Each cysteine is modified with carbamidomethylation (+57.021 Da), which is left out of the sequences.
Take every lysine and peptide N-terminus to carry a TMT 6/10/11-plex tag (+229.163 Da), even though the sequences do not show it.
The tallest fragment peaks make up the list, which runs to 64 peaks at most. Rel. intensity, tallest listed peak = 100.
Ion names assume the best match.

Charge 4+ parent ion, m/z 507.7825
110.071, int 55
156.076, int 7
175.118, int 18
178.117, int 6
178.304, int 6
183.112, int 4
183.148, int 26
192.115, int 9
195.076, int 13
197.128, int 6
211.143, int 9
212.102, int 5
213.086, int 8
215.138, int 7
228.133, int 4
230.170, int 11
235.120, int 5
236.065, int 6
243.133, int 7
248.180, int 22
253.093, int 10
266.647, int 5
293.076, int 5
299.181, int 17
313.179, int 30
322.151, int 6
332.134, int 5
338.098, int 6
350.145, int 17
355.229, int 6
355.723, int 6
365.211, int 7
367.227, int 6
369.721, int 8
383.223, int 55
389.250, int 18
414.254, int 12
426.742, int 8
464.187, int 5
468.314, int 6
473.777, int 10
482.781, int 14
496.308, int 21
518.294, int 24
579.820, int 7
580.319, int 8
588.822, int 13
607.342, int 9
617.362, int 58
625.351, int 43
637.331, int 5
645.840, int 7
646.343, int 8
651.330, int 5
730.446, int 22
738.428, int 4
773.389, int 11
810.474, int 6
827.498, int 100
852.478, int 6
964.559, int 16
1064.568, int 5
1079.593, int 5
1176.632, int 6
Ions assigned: y1 +R at 175.118; y3 +TL at 389.250; y4 +E at 518.294; y5 +V at 617.362; y6 +I at 730.446; y7 +P at 827.498; y7^2 at 414.254; y8 +H at 964.559; y8^2 at 482.781; y9 +D at 1079.593; y10 +P at 1176.632; y10^2 at 588.822; y11^2 +N at 645.840; b1 +H(ox) at 383.223; b1^2 at 192.115; b2 +L at 496.308; b3 +E at 625.351; b3^2 at 313.179; b4 +I at 738.428; b4^2 at 369.721; b5 +N at 852.478; b5^2 at 426.742; b7 +PD at 1064.568; y7-NH3 at 810.474; y8-H2O^2 at 473.777; y10-H2O^2 at 579.820; y11-NH3^2 at 637.331; b3-H2O at 607.342; a1 at 355.229; a2 at 468.314; int PI-CO at 183.148; int TL-H2O at 197.128; int PI at 211.143; int NP at 212.102; int PD at 213.086; int TL at 215.138; int IN at 228.133; int HP at 235.120; int LE at 243.133; int DH at 253.093; int PDH at 350.145; int NPDH at 464.187; imm. H at 110.071; cleaved tag at 230.170; y10-H2O^2+i at 580.319; y11^2+i at 646.343
Best candidate: H(ox)LEINPDHPIVETLR
Match probability: 90%
Runners-up: none
Modifications: oxidation on H1 | Formula: C87[13C]4H147N24[15N]O27 | Precursor error: +0.3 ppm | Bond coverage: 13 of 14 | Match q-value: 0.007 | Neutral mass: 2027.101 Da

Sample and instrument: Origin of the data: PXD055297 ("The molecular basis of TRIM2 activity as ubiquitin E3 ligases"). Organisms in this study: Homo sapiens and Mus musculus. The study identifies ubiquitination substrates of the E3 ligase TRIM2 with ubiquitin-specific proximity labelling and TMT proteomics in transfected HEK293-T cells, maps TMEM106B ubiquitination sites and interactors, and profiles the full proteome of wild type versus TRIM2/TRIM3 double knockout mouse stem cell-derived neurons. Conditions of this sample: method: TMT isobaric labelling, high pH reversed-phase fractionation, nanoLC-MS/MS DDA; fraction: fraction 10. The protease here was trypsin. Which fragmentation method? HCD.